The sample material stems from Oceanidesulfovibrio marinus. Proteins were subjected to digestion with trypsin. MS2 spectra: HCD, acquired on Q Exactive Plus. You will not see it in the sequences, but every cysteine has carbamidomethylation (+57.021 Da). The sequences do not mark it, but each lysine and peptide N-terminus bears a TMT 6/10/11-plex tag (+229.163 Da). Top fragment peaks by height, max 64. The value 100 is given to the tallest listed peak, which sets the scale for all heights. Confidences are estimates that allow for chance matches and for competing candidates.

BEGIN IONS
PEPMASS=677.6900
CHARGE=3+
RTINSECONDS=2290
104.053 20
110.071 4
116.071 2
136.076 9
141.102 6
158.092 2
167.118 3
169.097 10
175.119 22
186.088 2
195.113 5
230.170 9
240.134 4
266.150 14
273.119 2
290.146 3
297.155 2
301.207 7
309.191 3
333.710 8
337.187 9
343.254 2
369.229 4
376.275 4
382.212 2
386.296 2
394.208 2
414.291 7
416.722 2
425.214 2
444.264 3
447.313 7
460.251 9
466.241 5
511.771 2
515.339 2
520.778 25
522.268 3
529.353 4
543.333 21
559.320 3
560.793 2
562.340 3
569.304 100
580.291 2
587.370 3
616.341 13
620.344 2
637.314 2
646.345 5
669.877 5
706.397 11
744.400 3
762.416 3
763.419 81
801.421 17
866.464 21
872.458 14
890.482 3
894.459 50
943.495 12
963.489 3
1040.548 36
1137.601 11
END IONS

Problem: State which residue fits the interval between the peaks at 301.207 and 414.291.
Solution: The residue mass of leucine or isoleucine (L/I) is 113.084, which matches the gap of 113.084.

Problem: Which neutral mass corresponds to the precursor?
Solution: In daltons, 2030.048, from (m/z − 1.00728) × 3.

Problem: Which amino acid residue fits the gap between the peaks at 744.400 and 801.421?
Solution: The step is 57.021; glycine (G) has residue mass 57.021 and matches it.

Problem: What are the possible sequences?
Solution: ALEYGMPPAAGQGVGIDR 0.99

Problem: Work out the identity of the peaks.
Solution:
* 175.119 = y1
* 290.146 = y2
* 460.251 = y4
* 559.320 = y5
* 616.341 = y6
* 744.400 = y7
* 801.421 = y8
* 872.458 = y9
* 943.495 = y10
* 1040.548 = y11
* 520.778 = y11 2+
* 1137.601 = y12
* 569.304 = y12 2+
* 301.207 = b1
* 414.291 = b2
* 543.333 = b3
* 706.397 = b4
* 763.419 = b5
* 894.459 = b6
* 158.092 = y1-NH3
* 273.119 = y2-NH3
* 511.771 = y11-H2O 2+
* 560.793 = y12-NH3 2+
* 386.296 = a2
* 515.339 = a3
* 866.464 = a6
* 141.102 = int PA-CO
* 167.118 = int PP-CO
* 169.097 = int PA
* 186.088 = int GQ
* 195.113 = int PP
* 240.134 = int PAA
* 266.150 = int PPA
* 297.155 = int PAAG
* 337.187 = int PPAA
* 394.208 = int PPAAG
* 425.214 = int PAAGQ
* 522.268 = int PPAAGQ
* 104.053 = Imm-M
* 136.076 = Imm-Y
* 230.170 = tag ion